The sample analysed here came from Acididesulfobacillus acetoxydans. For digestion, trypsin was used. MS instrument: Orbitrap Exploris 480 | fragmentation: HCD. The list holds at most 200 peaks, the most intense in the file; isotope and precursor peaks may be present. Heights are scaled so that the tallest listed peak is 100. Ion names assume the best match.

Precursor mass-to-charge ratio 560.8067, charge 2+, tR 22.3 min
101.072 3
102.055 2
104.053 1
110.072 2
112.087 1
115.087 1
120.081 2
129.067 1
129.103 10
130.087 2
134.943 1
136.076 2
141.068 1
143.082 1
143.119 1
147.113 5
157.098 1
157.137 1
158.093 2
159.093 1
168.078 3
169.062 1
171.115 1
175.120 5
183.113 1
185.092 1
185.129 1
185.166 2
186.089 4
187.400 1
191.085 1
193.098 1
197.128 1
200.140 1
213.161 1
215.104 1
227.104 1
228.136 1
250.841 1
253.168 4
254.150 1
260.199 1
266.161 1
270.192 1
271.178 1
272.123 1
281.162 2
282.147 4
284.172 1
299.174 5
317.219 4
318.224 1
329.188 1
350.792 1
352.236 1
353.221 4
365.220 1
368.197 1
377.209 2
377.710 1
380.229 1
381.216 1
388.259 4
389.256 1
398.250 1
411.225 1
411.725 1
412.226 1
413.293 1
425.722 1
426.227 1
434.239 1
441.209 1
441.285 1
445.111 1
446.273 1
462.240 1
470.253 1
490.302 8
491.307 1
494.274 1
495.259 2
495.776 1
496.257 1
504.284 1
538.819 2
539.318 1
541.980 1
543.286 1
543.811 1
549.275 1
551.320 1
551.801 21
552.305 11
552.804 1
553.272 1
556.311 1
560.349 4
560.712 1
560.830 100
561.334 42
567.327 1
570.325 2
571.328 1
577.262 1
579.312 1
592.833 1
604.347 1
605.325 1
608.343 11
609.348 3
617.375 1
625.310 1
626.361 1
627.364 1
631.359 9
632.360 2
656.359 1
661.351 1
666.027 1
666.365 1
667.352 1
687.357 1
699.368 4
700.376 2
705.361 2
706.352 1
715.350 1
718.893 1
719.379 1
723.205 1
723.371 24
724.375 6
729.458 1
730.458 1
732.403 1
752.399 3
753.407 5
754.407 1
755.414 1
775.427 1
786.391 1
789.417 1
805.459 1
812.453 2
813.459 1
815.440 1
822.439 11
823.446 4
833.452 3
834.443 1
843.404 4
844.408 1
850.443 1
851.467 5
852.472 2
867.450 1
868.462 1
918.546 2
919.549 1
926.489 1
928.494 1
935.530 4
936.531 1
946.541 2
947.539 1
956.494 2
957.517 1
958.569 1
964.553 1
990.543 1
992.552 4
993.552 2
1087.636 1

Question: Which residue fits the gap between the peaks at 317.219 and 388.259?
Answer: The interval measures 71.040 and matches alanine (A), residue mass 71.037.

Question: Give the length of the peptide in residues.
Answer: Length: 11 residues.

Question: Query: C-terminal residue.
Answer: Lysine, i.e. K.

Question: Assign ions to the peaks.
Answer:
m/z 147.11: y1 +K
m/z 260.20: y2 +L
m/z 317.22: y3 +G
m/z 388.26: y4 +A
m/z 551.32: y5 +Y
m/z 608.34: y6 +G
m/z 723.37: y7 +D
m/z 822.44: y8 +V
m/z 411.73: y8^2
m/z 935.53: y9 +L
m/z 992.55: y10 +G
m/z 186.09: b2 +QG
m/z 299.17: b3 +L
m/z 398.25: b4 +V
m/z 129.10: y1-18
m/z 130.09: y1-17
m/z 705.36: y7-18
m/z 706.35: y7-17
m/z 168.08: b2-18
m/z 169.06: b2-17
m/z 281.16: b3-18
m/z 282.15: b3-17
m/z 380.23: b4-18
m/z 381.22: b4-17
m/z 495.26: b5-18
m/z 553.27: b6-17
m/z 715.35: b7-18
m/z 786.39: b8-18
m/z 843.40: b9-18
m/z 956.49: b10-18
m/z 101.07: a1
m/z 158.09: a2
m/z 271.18: a3
m/z 551.80: parent-18^2
m/z 129.07: AG internal
m/z 143.12: GL-28 internal
m/z 171.12: GL internal
m/z 185.17: LV-28 internal
m/z 213.16: LV internal
m/z 215.10: VD internal
m/z 136.08: imm(Y)
m/z 318.22: y3 iso1
m/z 412.23: y8^2 iso1
m/z 552.31: parent-18^2 iso1
m/z 552.80: parent-18^2 iso2
m/z 609.35: y6 iso1
m/z 724.38: y7 iso1
m/z 823.45: y8 iso1
m/z 844.41: b9-18 iso1
m/z 936.53: y9 iso1
m/z 993.55: y10 iso1

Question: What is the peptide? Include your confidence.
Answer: QGLVDGYAGLK
Certainty: near certain
Other candidates: none in contention
Further peaks fit a co-eluting peptide: KAAGLEELNPSVWHK (3+), giving b2 200.14, y2 284.17, b5 441.29, y3 470.25, b6 570.33, y5 656.36, b7 699.37, y6 753.41, b8 812.45, y7 867.45